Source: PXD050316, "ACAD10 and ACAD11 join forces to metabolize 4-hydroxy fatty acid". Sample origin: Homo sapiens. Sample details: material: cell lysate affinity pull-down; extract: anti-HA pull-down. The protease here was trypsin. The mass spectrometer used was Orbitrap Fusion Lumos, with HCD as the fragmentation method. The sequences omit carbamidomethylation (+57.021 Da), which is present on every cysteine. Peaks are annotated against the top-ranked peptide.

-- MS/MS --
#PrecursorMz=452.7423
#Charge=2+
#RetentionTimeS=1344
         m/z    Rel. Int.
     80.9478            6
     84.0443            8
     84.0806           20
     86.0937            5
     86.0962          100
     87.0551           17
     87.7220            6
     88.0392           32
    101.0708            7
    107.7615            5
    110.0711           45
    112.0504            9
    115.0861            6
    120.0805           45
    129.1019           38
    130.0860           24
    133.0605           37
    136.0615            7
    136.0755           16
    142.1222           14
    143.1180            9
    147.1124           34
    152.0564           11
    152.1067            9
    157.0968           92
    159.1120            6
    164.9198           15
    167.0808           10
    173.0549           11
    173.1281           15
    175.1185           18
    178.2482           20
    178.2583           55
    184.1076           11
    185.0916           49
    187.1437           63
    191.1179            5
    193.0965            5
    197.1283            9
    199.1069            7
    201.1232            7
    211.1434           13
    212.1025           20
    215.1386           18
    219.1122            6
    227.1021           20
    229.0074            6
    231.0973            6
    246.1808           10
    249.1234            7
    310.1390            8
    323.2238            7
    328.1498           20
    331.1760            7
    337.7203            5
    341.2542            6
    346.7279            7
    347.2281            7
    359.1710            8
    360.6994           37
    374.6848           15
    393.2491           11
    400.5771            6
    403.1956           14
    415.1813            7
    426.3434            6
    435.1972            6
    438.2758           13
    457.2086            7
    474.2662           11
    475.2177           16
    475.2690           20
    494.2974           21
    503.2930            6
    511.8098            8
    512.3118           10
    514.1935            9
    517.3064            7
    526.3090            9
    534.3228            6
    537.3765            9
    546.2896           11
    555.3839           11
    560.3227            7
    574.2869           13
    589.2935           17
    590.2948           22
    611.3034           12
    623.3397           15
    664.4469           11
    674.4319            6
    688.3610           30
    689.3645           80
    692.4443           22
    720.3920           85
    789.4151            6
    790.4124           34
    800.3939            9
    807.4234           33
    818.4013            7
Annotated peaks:
* 157.0968 = a2
* 720.3920 = y6
* 185.0916 = b2
* 120.0805 = immonium F
* 129.1019 = y1-H2O
* 360.6994 = y6(2+)
* 147.1124 = y1
* 807.4234 = y7
* 130.0860 = y1-NH3
* 494.2974 = y4
* 328.1498 = PET internal
* 84.0806 = immonium K-NH3
* 475.2177 = PETF internal
* 623.3397 = y5
* 574.2869 = PETFV internal
* 393.2491 = y3
* 246.1808 = y2
* 167.0808 = b2-H2O
* 310.1390 = PET-H2O internal
* 84.0443 = immonium E-H2O
* 415.1813 = SPET internal
* 789.4151 = y7-H2O
Peptide call: PSPETFVK (confidence 0.99)
Error: -0.2 ppm | Share of listed intensity explained: 34% | Backbone bonds with an ion: 7 of 7 | Observed mass: 903.470 Da | Order not shown by the fragments: none